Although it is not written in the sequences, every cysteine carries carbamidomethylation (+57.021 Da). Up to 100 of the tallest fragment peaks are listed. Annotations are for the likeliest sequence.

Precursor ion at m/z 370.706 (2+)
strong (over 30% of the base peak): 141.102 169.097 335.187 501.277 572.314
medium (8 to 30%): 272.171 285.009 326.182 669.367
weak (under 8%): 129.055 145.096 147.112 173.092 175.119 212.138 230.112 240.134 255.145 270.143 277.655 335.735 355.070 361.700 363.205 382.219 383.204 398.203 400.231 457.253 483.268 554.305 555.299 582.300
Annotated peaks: {"175.119": "y1 +R", "272.171": "y2 +P", "400.231": "y3 +Q", "501.277": "y4 +T", "572.314": "y5 +A", "669.367": "y6 +P", "335.187": "y6^2", "169.097": "b2 +AP", "240.134": "b3 +A", "255.145": "y2-NH3", "382.219": "y3-H2O", "383.204": "y3-NH3", "483.268": "y4-H2O", "554.305": "y5-H2O", "277.655": "y5-H2O^2", "326.182": "y6-H2O^2", "141.102": "a2", "212.138": "a3", "361.700": "parent-H2O^2", "145.096": "internal-AT-CO", "173.092": "internal-AT", "230.112": "internal-TQ", "270.143": "internal-PAT", "398.203": "internal-PATQ"}
Best hit: APATQPR, 99%
Formula: C31H53N11O10
Intensity explained: 94%
Bonds covered: 6 of 6
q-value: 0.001
Neutral mass: 739.397 Da
Termini: one end was not made by the enzyme
Order taken from the database: none

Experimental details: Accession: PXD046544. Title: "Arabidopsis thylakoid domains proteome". Organism of origin: Arabidopsis thaliana. The study maps the protein composition of thylakoid membrane domains (grana, grana margins or connecting domain, curvature, stroma lamellae) in Arabidopsis. Thylakoids were fractionated by digitonin solubilisation and differential centrifugation, and fractions were analysed by shotgun proteomics. The two runs here are a grana and a stroma lamellae fraction. Experimental condition: strain: Col-0; genotype: wild type; material: thylakoid stroma lamellae fraction. Proteolysis was carried out with trypsin. Spectra from Q Exactive, fragmentation method HCD.